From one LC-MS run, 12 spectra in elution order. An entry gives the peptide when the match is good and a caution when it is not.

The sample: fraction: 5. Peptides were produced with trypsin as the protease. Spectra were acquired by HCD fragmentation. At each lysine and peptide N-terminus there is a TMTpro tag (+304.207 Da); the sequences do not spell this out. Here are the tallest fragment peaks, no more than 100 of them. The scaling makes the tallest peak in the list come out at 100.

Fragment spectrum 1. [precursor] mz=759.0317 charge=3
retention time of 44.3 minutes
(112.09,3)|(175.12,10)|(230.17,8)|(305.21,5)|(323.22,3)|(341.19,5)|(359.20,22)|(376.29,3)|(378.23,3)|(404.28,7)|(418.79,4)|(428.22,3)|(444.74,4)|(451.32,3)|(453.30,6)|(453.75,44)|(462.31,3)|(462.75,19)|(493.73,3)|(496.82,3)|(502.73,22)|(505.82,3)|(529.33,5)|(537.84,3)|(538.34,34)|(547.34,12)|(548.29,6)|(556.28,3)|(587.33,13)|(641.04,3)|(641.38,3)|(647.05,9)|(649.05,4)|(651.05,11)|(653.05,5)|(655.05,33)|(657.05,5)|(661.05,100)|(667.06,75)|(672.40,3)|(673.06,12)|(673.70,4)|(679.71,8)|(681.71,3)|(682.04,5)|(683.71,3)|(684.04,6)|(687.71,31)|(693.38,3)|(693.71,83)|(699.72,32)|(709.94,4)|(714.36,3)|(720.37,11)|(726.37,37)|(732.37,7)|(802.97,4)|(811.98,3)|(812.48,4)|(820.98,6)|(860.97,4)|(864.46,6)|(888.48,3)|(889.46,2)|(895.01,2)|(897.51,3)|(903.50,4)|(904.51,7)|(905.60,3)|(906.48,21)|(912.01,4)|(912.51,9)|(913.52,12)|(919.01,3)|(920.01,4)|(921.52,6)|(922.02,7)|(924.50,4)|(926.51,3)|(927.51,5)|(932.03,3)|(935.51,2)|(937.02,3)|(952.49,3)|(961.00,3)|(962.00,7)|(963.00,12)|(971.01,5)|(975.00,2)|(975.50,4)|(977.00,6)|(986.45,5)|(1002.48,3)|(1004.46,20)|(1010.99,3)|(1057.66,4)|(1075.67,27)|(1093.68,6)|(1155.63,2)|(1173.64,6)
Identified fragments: y(8)-H3PO4^2+ 453.75, precursor-H3PO4^3+ 726.37, y(3) 359.20, y(8)^2+ 502.73, y(8)-H3PO4 906.48, y(8) 1004.46, b(5)-H3PO4^2+ 587.33, y(1) 175.12, b(1) 404.28, b(5)-H3PO4 1173.64, b(3)-H3PO4^2+ 453.30, cleaved tag 305.21, y(3)-H2O 341.19, y(8)-H2O 986.45, b(2)^2+ 418.79, b(3)-H3PO4 905.60, y(4)-H3PO4 428.22, a(1) 376.29, y(8)-H2O^2+ 493.73, imm. R-NH3 112.09, y(5)-H3PO4 556.28, b(4)-H3PO4^2+ 496.82
Ranked matches: {"VKS(ph)ST(ph)PPRQS(ph)PSR": "55%", "VKSS(ph)T(ph)PPRQS(ph)PSR": "45%"}

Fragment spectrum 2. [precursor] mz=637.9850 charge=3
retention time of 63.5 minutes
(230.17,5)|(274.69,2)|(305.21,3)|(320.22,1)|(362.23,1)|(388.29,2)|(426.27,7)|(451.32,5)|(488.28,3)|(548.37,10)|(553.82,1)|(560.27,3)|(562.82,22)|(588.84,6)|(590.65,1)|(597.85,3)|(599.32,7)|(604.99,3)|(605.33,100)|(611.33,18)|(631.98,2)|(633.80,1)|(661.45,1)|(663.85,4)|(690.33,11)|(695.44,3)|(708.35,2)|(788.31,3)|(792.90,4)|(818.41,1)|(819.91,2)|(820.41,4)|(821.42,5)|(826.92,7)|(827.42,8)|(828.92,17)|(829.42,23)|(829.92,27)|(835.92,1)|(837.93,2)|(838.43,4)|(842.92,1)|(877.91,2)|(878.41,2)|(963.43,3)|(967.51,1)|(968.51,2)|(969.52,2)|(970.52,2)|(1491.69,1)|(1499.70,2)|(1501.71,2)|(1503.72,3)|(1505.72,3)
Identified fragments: precursor-H3PO4^3+ 605.33, y(7)^2+ 562.82, y(8)-H2O^2+ 611.33, b(5)-H3PO4 690.33, y(2) 548.37, y(4)^2+ 426.27, y(1) 451.32, y(9)^2+ 663.85, b(3)-H3PO4 488.28, b(9)-H3PO4^2+ 560.27, cleaved tag 305.21, y(3) 695.44, b(5) 788.31, b(8)-H3PO4 963.43, precursor-H2O^3+ 631.98, y(2)^2+ 274.69, y(7)-H2O^2+ 553.82, b(10)-H3PO4^2+ 633.80, b(1) 362.23
Ranked matches: {"GGS(ph)SDGTDRFPK": "95%"}

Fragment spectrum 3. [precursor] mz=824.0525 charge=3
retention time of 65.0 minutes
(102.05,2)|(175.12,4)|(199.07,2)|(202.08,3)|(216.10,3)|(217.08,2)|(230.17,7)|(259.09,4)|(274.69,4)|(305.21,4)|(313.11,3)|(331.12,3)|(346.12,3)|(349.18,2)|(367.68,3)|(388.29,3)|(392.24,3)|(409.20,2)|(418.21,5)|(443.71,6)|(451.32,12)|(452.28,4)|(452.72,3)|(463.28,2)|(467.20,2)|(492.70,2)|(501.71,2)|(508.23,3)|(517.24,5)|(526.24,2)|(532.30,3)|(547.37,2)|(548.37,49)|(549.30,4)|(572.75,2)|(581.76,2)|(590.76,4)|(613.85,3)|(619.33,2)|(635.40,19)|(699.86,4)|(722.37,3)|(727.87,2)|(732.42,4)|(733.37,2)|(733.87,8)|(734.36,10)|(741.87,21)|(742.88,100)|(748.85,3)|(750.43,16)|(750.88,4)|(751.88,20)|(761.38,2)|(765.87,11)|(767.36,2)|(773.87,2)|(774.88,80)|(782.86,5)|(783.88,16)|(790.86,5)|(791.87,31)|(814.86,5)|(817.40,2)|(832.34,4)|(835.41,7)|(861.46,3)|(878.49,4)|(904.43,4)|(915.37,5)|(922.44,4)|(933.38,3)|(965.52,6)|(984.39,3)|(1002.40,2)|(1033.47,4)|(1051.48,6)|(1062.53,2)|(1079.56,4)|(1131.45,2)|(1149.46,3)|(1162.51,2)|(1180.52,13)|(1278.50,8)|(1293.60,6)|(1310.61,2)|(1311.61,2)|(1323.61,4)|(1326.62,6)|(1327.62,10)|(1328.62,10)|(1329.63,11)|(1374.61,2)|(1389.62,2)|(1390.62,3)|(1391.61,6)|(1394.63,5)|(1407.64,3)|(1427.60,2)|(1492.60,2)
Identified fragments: y(2) 548.37, y(3) 635.40, y(4) 750.43, b(9)-H3PO4 1180.52, y(1) 451.32, b(5)-H3PO4 734.36, b(9) 1278.50, b(6)-H3PO4 835.41, b(10)-H3PO4 1293.60, y(6) 965.52, b(8)-H3PO4 1051.48, b(6)-H2O 915.37, cleaved tag 305.21, y(2)^2+ 274.69, y(4)-H2O 732.42, b(5) 832.34, y(5) 878.49, b(7)-H3PO4 922.44, y(7) 1079.56, int SQD 331.12, b(3)-H3PO4 532.30, y(5)-NH3 861.46, b(11)-H3PO4 1407.64, int SEE 346.12, b(1) 392.24, int SQD-H2O 313.11, b(8) 1149.46, b(6) 933.38, b(7)-H2O 1002.40, b(8)-H2O 1131.45, b(4)-H3PO4 619.33, b(2) 463.28, y(7)-NH3 1062.53, imm. E 102.05
Ranked matches: {"SAS(ph)SDTSEELNSQDSPK": "65%", "SASS(ph)DTSEELNSQDSPK": "30%"}

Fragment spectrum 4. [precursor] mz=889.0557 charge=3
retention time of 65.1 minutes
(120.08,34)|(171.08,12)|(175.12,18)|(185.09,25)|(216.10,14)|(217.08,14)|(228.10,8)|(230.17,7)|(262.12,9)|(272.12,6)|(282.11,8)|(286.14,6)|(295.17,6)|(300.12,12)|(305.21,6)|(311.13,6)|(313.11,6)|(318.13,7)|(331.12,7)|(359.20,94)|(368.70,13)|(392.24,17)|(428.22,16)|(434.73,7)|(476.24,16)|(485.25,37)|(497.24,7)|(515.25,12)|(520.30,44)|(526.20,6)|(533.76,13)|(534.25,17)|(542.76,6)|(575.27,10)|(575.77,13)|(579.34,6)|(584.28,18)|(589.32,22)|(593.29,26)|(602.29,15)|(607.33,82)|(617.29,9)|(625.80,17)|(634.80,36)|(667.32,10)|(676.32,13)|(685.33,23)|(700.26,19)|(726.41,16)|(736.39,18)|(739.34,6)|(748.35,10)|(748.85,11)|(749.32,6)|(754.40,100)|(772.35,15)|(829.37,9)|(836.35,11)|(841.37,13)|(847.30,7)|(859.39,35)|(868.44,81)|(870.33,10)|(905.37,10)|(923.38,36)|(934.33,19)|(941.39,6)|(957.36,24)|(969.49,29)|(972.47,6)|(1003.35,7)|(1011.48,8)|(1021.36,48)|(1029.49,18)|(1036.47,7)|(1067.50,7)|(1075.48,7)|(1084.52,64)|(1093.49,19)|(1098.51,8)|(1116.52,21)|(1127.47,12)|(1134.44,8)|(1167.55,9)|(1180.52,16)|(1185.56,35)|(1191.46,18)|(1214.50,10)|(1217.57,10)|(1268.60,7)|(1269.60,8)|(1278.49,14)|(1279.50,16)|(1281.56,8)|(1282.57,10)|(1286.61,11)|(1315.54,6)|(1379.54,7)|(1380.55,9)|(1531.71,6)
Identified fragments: b(4) 754.40, y(3) 359.20, b(3) 607.33, b(5) 868.44, b(7) 1084.52, y(9) 1021.36, b(2) 520.30, y(9)-H3PO4 923.38, b(8) 1185.56, imm. F 120.08, b(6) 969.49, int PS 185.09, y(9)-CH4SO 957.36, b(3)-H2O 589.32, y(8) 934.33, y(6) 700.26, y(11)-H3PO4 1093.49, y(11) 1191.46, y(1) 175.12, b(4)-H2O 736.39, b(1) 392.24, a(4) 726.41, y(12)-H3PO4 1180.52, y(4)-H3PO4 428.22, y(12) iso1 1279.50, y(6)-H3PO4 602.29, y(12) 1278.49, int TD 217.08, int QS 216.10, y(11)-CH4SO 1127.47, int TDT-H2O 300.12, y(5)-H3PO4 515.25, b(9) 1286.61, y(8)-H3PO4 836.35, y(8)-CH4SO 870.33, y(13)-H3PO4 iso1 1282.57, y(12)-CH4SO 1214.50, int FN 262.12, y(13) iso1 1380.55, b(8)-H2O 1167.55, b(9)-H2O iso1 1269.60, y(10) 1134.44, y(13)-H3PO4 1281.56, y(9)-H2O 1003.35, b(7)-NH3 1067.50, int NTD 331.12, int TDT 318.13, b(9)-H2O 1268.60, y(13) 1379.54, y(10)-H3PO4 1036.47, y(7) 847.30, cleaved tag 305.21, a(3) 579.34, int NTD-H2O 313.11, y(4) 526.20, y(7)-H3PO4 749.32, b(12) 1531.71, y(13)-CH4SO 1315.54
Ranked matches: {"SQSFNTDTTTSGISSM(ox)SSS(ph)PSR": "98%"}

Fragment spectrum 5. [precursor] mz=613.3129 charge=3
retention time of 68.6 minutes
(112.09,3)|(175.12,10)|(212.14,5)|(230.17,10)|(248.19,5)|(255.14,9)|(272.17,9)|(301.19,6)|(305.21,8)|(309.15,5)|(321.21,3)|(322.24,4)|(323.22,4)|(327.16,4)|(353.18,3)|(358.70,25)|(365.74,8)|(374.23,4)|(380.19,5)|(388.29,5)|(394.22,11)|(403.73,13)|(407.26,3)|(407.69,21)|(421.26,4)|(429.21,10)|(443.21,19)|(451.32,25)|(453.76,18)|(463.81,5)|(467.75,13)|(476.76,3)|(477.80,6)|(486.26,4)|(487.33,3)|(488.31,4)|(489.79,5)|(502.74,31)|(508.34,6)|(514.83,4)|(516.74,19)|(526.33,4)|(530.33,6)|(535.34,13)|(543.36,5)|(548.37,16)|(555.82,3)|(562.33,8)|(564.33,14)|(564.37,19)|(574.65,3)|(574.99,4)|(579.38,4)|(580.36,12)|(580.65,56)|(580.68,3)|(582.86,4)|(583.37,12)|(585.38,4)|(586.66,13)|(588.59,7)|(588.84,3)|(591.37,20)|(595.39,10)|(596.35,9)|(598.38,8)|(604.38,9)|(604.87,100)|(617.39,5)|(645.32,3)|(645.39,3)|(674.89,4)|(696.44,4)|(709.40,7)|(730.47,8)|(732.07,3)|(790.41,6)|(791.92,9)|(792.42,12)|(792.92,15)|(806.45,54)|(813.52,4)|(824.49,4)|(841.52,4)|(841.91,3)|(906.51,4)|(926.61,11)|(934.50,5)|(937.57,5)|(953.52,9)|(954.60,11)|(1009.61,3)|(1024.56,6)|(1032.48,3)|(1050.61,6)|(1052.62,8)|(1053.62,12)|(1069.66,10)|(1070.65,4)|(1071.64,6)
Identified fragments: precursor-H3PO4^3+ 580.65, y(4) 806.45, b(4)-H3PO4^2+ 358.70, y(1) 451.32, b(4)^2+ 407.69, b(6)^2+ 516.74, b(5)^2+ 443.21, b(6)-H3PO4^2+ 467.75, y(4)^2+ 403.73, y(2) 580.36, b(5)-H3PO4^2+ 394.22, y(5) 953.52, cleaved tag 305.21, y(3) 709.40, b(3)-H3PO4^2+ 301.19, y(6) 1024.56, b(6)-H3PO4 934.50, b(6) 1032.48, imm. R-NH3 112.09, b(9)-H3PO4^2+ 645.32
Ranked matches: {"RAS(ph)DAFPEEK": "98%"}

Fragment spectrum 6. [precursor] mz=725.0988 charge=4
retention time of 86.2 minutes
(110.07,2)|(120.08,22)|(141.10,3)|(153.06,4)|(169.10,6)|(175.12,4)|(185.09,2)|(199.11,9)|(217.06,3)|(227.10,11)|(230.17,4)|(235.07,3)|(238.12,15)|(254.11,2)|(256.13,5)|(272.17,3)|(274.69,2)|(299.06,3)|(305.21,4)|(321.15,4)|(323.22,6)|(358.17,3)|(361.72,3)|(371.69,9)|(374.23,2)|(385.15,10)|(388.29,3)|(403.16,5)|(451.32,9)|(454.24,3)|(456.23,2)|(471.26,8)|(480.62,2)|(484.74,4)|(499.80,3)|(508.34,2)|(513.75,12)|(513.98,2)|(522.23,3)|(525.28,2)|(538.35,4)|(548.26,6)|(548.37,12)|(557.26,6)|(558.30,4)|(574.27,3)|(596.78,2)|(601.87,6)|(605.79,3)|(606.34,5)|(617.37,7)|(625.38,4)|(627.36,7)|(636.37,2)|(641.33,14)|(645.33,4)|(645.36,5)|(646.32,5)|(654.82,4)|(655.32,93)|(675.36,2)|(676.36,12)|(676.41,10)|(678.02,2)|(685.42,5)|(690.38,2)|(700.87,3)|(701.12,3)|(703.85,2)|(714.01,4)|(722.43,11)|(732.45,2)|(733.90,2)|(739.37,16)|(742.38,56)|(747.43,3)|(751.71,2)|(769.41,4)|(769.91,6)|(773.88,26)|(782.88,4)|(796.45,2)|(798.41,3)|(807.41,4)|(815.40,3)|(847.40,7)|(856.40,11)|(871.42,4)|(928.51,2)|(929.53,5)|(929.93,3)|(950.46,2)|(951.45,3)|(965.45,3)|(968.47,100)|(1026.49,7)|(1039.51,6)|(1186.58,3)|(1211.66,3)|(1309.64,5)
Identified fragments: y(10) 968.47, b(9)^2+ 655.32, y(8) 742.38, b(12)-H2O^2+ 773.88, imm. F 120.08, b(11)^2+ 739.37, int PAS-H2O 238.12, b(6)^2+ 513.75, b(13)^2+ 856.40, int PE 227.10, int PE-CO 199.11, y(8)^2+ 371.69, y(5) 471.26, b(3)-H3PO4 617.37, b(6) 1026.49, b(13)-H2O^2+ 847.40, y(11) 1039.51, b(7)^2+ 557.26, b(7)-H2O^2+ 548.26, int PA 169.10, b(9) 1309.64, b(9)-H3PO4^2+ 606.34, b(9)-H2O^2+ 646.32, int PASM(ox) 403.16, int PAS 256.13, y(9) 871.42, b(12)^2+ 782.88, cleaved tag 305.21, y(10)^2+ 484.74, y(1) 175.12, y(6) 558.30, b(13)-H3PO4^2+ 807.41, y(7) 645.33, b(9)-H3PO4 1211.66, b(8)^2+ 605.79, y(12) 1186.58, int SM(ox) 235.07, y(10)-NH3 951.45, int SM(ox)-H2O 217.06, b(14)^2+ 929.93, y(5)-NH3 454.24, int PA-CO 141.10, b(3)^2+ 358.17, b(15)^2+ 965.45, b(12)-H3PO4^2+ 733.90, b(10)^2+ 703.85, int SP 185.09, b(6)-H3PO4 928.51, y(10)-H2O 950.46, b(11)-H3PO4^2+ 690.38, b(5)^2+ 456.23, b(8)-H2O^2+ 596.78
Ranked matches: {"SRS(ph)PVDSPVPASM(ox)FAPEPSSPGAAR": "80%", "S(ph)RSPVDSPVPASM(ox)FAPEPSSPGAAR": "20%"}

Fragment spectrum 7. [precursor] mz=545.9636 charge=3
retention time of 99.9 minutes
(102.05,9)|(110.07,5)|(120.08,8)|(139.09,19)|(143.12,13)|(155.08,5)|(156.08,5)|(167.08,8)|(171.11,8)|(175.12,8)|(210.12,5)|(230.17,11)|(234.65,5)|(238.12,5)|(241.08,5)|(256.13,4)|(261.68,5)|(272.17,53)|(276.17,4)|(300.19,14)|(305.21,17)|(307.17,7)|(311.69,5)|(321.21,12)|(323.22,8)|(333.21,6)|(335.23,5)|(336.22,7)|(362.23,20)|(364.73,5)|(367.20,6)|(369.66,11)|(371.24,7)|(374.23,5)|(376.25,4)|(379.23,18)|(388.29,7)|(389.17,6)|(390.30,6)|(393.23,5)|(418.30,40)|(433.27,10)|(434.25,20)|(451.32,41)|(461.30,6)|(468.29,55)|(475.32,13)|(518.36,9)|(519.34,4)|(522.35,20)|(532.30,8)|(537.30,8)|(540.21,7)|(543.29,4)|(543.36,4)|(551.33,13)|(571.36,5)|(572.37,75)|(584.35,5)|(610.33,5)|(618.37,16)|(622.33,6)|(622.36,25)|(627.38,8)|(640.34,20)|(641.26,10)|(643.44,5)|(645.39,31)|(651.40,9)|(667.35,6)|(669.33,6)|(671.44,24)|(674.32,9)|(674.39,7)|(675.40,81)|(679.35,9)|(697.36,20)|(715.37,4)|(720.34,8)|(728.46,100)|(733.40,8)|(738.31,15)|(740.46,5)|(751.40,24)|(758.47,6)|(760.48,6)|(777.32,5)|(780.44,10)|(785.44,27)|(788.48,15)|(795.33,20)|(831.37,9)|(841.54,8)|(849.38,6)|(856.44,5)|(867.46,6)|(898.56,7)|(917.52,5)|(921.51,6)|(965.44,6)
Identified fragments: b(5) 728.46, b(3) 572.37, y(2) 272.17, b(4) 671.44, y(6)-H3PO4 640.34, b(1) 362.23, y(7) 795.33, y(7)-H3PO4 697.36, cleaved tag 305.21, y(6) 738.31, y(6)^2+ 369.66, y(5) 641.26, b(6) 841.54, y(1) 175.12, y(4) 540.21, b(7) 898.56, y(9)-H3PO4 867.46, y(7)-H2O^2+ 389.17, y(9) 965.44, int GPT-H2O 238.12, a(4) 643.44, y(7)-H2O 777.32, int GPT 256.13, y(5)-H3PO4 543.29
Ranked matches: {"GPLVGIGPTST(ph)PR": "80%", "GPLVGIGPTS(ph)TPR": "15%"}

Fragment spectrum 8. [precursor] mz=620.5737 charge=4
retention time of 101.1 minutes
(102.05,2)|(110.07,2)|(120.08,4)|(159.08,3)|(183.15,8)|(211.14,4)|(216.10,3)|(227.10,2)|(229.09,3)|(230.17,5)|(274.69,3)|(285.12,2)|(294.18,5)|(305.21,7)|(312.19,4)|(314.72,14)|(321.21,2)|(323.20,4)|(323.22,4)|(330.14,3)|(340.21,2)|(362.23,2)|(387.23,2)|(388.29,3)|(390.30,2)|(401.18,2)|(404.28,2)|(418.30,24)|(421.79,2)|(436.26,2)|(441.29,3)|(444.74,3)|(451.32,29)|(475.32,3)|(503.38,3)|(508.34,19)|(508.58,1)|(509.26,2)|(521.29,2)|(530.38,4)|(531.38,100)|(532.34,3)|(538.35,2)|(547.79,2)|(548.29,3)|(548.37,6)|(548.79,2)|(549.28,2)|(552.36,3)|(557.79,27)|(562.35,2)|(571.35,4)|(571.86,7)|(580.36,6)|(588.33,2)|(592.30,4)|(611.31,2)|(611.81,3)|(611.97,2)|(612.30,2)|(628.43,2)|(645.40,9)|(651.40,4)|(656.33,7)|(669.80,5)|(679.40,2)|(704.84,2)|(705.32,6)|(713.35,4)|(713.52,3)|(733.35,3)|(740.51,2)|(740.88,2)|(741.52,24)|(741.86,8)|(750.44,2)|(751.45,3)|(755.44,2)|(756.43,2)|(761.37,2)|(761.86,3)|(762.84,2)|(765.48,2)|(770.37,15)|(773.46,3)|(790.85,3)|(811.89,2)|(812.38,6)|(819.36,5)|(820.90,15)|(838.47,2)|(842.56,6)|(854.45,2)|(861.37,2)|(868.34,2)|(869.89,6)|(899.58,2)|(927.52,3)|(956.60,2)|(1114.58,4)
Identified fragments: b(2) 531.38, y(1) 451.32, y(7)^2+ 557.79, b(1) 418.30, b(4) 741.52, y(2) 508.34, y(13)-H3PO4^2+ 770.37, y(14)-H3PO4^2+ 820.90, y(3) 645.40, int IP-CO 183.15, y(12)-H3PO4^2+ 741.86, y(10)-H3PO4^2+ 656.33, cleaved tag 305.21, b(5) 842.56, y(14)^2+ 869.89, y(10)^2+ 705.32, y(13)^2+ 819.36, int PIT-H2O 294.18, y(9)^2+ 669.80, y(11)-H3PO4^2+ 713.35, y(7) 1114.58, y(8)-H3PO4^2+ 592.30, int PIT 312.19, y(3)^2+ 323.20, int IP 211.14, y(12)^2+ 790.85, a(4) 713.52, y(5)^2+ 444.74, int TG 159.08, a(2) 503.38, y(4) 773.46, int TGG 216.10, int TGGN 330.14, int GGN 229.09, a(1) 390.30, y(4)-NH3 756.43, y(14)-NH3^2+ 861.37, b(7) 956.60, y(7)-NH3^2+ 549.28, y(7)-H2O^2+ 548.79, y(4)-H2O 755.44, imm. H 110.07, y(4)^2+ 387.23, int PE 227.10, b(3) 628.43, b(6) 899.58, imm. E 102.05, y(6)^2+ 509.26
Ranked matches: {"LIPITGGNAGS(ph)PEDQHGK": "99%"}

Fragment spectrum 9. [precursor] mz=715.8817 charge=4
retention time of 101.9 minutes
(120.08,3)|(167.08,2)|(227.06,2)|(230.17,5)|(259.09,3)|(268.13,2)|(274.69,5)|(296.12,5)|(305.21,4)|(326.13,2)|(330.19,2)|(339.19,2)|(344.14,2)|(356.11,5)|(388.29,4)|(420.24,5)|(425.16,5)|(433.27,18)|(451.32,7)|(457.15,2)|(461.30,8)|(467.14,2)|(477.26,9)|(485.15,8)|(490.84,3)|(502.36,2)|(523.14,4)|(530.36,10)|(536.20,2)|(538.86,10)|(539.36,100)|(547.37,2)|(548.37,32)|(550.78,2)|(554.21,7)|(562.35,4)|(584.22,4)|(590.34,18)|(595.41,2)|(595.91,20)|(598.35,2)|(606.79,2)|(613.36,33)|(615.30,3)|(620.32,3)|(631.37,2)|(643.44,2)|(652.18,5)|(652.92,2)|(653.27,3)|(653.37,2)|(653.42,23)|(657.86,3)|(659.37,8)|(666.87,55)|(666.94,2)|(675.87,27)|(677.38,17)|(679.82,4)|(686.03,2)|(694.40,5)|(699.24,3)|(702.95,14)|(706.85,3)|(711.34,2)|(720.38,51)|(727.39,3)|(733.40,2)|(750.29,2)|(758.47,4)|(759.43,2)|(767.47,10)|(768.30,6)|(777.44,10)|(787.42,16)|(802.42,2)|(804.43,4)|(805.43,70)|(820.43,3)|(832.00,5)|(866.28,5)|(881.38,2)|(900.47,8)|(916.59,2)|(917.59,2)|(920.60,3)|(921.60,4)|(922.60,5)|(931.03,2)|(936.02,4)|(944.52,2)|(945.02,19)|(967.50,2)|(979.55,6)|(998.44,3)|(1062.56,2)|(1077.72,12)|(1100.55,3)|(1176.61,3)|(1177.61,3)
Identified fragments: y(4)^2+ 539.36, y(2) 548.37, y(6)^2+ 653.42, y(5)^2+ 595.91, b(3) 590.34, b(5)-H3PO4 787.42, y(7)^2+ 702.95, y(4) 1077.72, y(2)-H2O 530.36, y(8)^2+ 767.47, b(2) 477.26, y(1) 451.32, y(12)-H2O^2+ 979.55, y(2)^2+ 274.69, b(1) 420.24, y(9)^2+ 832.00, y(8)-H2O^2+ 758.47, cleaved tag 305.21, a(3) 562.35, y(3)^2+ 490.84, b(8)-H3PO4 1100.55, int IPK 643.44, int EVD 344.14, y(11)-H2O^2+ 931.03, int EVD-H2O 326.13
Ranked matches: {"N(deam)GLS(ph)QPSEEEVDIPKPK": "90%"}

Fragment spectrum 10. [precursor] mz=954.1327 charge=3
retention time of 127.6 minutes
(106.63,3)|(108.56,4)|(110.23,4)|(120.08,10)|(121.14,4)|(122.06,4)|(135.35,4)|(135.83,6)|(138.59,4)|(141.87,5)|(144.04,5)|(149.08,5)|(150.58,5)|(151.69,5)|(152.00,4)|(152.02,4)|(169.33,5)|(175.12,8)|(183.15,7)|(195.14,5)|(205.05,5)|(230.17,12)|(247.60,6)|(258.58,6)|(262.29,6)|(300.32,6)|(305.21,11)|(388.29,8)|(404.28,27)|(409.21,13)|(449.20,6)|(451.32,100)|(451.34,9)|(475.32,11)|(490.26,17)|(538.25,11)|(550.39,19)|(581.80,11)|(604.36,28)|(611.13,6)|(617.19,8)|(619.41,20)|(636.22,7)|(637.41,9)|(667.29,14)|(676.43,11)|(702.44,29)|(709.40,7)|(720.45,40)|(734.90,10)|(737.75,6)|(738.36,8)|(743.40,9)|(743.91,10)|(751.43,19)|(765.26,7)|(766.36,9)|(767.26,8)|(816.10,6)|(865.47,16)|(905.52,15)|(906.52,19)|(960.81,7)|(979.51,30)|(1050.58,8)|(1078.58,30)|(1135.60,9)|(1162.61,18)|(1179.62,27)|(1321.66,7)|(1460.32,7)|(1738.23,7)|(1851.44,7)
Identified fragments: y(1) 451.32, y(4)-H3PO4 720.45, b(7) 1078.58, b(6) 979.51, b(3) 604.36, b(8) 1179.62, b(1) 404.28, y(3)-H3PO4 619.41, b(4) 751.43, y(2) 550.39, b(8)-NH3 1162.61, b(5) 865.47, b(2) 475.32, cleaved tag 305.21, imm. F 120.08, a(7) 1050.58, int PLS(ph)EE 636.22, int PLS(ph)EEE 765.26
Ranked matches: {"VAEFNNVTPLS(ph)EEEVTS(ph)VK": "60%", "VAEFNNVTPLS(ph)EEEVT(ph)SVK": "30%"}

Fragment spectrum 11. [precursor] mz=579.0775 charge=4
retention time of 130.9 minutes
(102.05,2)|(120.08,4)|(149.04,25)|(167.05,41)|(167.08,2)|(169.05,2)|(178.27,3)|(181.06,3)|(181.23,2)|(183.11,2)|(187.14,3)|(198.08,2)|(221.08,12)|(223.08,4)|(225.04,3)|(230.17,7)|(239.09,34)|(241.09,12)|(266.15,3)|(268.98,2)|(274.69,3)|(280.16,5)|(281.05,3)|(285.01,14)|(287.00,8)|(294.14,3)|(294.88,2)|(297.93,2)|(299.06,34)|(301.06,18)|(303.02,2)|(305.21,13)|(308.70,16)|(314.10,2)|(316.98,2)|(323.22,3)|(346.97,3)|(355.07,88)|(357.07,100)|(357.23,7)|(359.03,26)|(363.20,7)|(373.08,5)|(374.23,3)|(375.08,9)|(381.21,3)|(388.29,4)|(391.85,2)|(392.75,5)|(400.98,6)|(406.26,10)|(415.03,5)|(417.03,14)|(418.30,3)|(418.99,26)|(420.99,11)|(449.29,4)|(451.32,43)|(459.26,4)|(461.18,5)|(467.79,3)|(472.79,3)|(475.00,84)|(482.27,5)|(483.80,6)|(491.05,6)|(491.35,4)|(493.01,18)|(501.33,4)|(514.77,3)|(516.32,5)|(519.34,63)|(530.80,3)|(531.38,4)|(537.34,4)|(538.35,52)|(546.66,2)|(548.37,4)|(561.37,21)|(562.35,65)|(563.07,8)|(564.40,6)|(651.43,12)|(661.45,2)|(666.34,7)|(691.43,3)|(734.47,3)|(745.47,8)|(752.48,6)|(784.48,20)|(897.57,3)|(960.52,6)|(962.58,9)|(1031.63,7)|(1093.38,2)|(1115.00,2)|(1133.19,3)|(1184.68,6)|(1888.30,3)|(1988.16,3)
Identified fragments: b(2) 519.34, y(2) 538.35, y(1) 451.32, b(5) 784.48, cleaved tag 305.21, y(3) 651.43, b(1) 406.26, y(7)-H3PO4 1031.63, b(9) 1184.68, y(4) 752.48, y(7)-H3PO4^2+ 516.32, a(2) 491.35, b(2)-H2O 501.33, int PPA 266.15, b(6) 897.57, y(4)-H2O 734.47, y(6)-H3PO4^2+ 467.79, imm. E 102.05
Ranked matches: {"TLPPAISAEPS(ph)ITLSK": "95%"}

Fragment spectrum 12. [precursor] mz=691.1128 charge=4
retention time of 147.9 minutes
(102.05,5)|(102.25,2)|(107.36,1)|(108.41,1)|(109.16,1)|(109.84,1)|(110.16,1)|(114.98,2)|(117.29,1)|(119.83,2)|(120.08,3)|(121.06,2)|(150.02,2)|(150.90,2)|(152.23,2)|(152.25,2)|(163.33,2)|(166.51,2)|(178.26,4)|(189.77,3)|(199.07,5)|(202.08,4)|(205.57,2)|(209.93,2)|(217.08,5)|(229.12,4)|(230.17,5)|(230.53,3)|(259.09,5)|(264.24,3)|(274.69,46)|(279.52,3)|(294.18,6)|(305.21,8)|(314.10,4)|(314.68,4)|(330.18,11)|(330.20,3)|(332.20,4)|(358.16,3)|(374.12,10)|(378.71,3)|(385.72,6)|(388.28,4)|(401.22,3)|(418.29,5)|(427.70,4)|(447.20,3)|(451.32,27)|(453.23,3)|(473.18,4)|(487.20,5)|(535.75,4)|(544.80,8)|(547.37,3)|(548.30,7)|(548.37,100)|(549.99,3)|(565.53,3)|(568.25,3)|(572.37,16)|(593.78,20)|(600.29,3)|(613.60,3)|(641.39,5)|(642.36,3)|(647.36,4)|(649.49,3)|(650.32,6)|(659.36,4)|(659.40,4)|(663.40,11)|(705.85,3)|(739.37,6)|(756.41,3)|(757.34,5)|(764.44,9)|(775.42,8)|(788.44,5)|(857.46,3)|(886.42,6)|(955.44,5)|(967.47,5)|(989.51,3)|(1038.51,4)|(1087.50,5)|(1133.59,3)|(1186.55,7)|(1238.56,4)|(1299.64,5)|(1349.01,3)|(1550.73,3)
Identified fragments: y(2) 548.37, y(2)^2+ 274.69, y(1) 451.32, b(3)-H3PO4 572.37, y(3) 663.40, int DEE 374.12, y(4) 764.44, cleaved tag 305.21, b(8) 1186.55, b(5) 886.42, b(4)-H2O 739.37, b(7) 1087.50, int SE-H2O 199.07, int LDEE 487.20, int SE 217.08, b(9) 1299.64, y(11)^2+ 788.44, imm. E 102.05, b(6)-H2O 955.44, int EE 259.09, int DEEV 473.18, y(3)^2+ 332.20, b(4)-H3PO4 659.40, int LD 229.12, int SN 202.08, int LDE 358.16, b(7)-H3PO4 989.51
Ranked matches: {"VS(ph)VSESNVLLDEEVLTDPK": "95%"}